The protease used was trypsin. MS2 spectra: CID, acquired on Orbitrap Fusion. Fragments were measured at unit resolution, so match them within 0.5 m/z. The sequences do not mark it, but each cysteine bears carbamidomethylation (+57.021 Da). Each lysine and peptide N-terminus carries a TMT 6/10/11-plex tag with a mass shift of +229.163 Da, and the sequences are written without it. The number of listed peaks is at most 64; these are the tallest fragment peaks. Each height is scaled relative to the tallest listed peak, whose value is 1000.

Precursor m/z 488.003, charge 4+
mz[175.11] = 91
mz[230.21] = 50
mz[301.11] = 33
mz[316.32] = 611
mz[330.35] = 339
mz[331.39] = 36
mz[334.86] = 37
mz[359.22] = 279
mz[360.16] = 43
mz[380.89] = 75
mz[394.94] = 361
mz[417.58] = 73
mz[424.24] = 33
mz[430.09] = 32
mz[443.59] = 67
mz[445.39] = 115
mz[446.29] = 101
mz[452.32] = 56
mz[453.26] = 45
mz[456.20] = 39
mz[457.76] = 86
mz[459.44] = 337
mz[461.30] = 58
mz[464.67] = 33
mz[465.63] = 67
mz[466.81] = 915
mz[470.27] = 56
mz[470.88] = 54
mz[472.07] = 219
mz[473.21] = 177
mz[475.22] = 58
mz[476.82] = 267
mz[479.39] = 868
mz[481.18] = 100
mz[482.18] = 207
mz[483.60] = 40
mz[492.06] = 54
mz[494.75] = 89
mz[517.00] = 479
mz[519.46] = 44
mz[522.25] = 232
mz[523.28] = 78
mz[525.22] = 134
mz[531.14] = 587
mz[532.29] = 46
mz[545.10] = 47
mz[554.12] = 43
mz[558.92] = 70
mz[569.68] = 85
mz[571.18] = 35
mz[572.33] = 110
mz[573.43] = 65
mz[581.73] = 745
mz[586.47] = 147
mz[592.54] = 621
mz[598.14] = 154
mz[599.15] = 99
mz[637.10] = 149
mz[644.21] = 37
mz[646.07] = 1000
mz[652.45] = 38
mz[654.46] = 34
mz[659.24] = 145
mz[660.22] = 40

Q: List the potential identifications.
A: EYHEEAQKWDR 99%

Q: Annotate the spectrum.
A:
175.11	y1
481.18	y5^2+
517.00	y6^2+
581.73	y7^2+
646.07	y8^2+
476.82	y9^3+
531.14	y10^3+
359.22	b1
522.25	b2
659.24	b3
330.35	b3^2+
394.94	b4^2+
459.44	b5^2+
494.75	b6^2+
592.54	b10^3+
360.16	b1 iso1
523.28	b2 iso1
660.22	b3 iso1

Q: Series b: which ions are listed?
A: b1, b2, b3, b4, b5, b6 and b10.